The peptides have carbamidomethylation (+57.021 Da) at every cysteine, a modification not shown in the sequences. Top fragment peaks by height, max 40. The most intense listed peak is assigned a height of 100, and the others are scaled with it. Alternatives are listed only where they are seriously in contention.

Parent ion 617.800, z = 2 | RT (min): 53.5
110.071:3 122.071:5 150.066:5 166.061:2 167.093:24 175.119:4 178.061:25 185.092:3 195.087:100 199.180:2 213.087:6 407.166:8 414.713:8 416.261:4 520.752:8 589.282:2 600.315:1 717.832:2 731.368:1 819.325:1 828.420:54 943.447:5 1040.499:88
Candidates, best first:
1. GHPDPDAELQR [0.90]
Elemental formula: C51H79N17O19 | Calculated monoisotopic mass: 1233.5738 Da | Backbone bonds with an ion: 7 of 10 | From protein: RNA-binding protein 25 (RBM25, P49756) | Position in protein: 554-564 | Species: Homo sapiens | Order not shown by the fragments: D6-E8, L9-Q10
Fragment ions:
Imm-H: 110.071
a2: 167.093
y1: 175.119
PD-CO internal: 185.092
b2: 195.087
PD internal: 213.087
b4: 407.166
y7++: 414.713
y3: 416.261
y9++: 520.752
y10++: 589.282
y6: 731.368
b8: 819.325
y7: 828.420
y8: 943.447
y9: 1040.499

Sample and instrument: The sample comes from Homo sapiens. The sample: strain: U2OS; material: cells; extract: SUMO-modified peptides enriched; method: Q Exactive HF, unfractionated; fraction: unfractionated. Peptides were fragmented with HCD.